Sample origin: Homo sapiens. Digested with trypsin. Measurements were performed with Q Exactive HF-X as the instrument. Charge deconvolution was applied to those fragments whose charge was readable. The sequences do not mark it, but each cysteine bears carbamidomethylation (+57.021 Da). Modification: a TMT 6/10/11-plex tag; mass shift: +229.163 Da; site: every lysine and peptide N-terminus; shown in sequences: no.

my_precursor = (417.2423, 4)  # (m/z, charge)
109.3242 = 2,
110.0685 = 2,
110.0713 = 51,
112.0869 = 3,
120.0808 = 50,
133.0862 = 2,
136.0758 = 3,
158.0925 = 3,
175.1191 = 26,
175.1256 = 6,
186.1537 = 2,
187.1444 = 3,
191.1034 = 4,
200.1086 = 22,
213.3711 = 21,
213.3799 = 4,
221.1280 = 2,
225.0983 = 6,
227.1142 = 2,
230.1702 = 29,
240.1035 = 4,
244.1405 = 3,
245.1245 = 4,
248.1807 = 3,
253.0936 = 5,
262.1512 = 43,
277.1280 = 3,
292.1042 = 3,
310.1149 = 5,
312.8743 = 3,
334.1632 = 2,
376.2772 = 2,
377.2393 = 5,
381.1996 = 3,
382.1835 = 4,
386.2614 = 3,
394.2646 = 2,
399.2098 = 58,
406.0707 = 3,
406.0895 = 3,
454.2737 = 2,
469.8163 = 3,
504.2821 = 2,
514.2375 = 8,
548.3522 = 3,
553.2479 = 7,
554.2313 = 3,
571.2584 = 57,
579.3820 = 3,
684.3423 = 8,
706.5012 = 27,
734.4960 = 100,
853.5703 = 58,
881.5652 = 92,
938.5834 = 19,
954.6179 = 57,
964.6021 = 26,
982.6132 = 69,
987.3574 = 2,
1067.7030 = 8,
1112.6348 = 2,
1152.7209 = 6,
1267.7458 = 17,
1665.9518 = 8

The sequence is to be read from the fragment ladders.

Charge 4+ and m/z 417.2423 put the neutral mass of the precursor at 1664.940 Da.

y series from the C-terminal end, starting value H2O + H+ (19.018):
y1 175.1191: +156.1013 = R
y2 262.1512: +87.0321 = S
y3 399.2098: +137.0586 = H
y4 514.2375: +115.0277 = D
y5 571.2584: +57.0209 = G
y6 684.3423: +113.0839 = L/I
From the last y ion to the intact peptide (MH+): 981.61 = a gap, not read here

b ladder, read from the N-terminal end, beginning with a proton (1.007):
b1 377.2393: +376.2320 = F with the terminal +229.16
b2 734.4960: +357.2567 = K(+229.16)
b3 881.5652: +147.0692 = F
b4 982.6132: +101.0480 = T
b6 1152.7209: +170.1077 = a gap that could be A + V, or G + L/I
b7 1267.7458: +115.0249 = D
Last b ion to MH+ minus water: 380.19 = a gap, not read here

The peptide matched here is FKFTIGDHSR; its mass is calculated as 1664.940 Da. Caveat: nothing in these steps tells L from I.

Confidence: firm
Matched peaks: 734.4960 b2 | 881.5652 b3 | 982.6132 b4 | 399.2098 y3 | 853.5703 a3 | 954.6179 a4 | 571.2584 y5 | 110.0713 Imm-H | 120.0808 Imm-F | 262.1512 y2 | 230.1702 whole tag | 706.5012 a2 | 964.6021 b4-H2O | 175.1191 y1 | 200.1086 y3 2+ | 1267.7458 b7 | 1665.9518 prec | 684.3423 y6 | 514.2375 y4 | 553.2479 y5-H2O | 1152.7209 b6 | 225.0983 int. HS | 253.0936 int. DH | 310.1149 int. GDH | 377.2393 b1 | 191.1034 y3-H2O 2+ | 382.1835 y3-NH3 | 245.1245 y2-NH3 | 381.1996 y3-H2O | 277.1280 y5-H2O 2+ | 112.0869 Imm-R-NH3 | 548.3522 b5 2+ | 244.1405 y2-H2O | 158.0925 y1-NH3 | 554.2313 y5-NH3 | 334.1632 y6-NH3 2+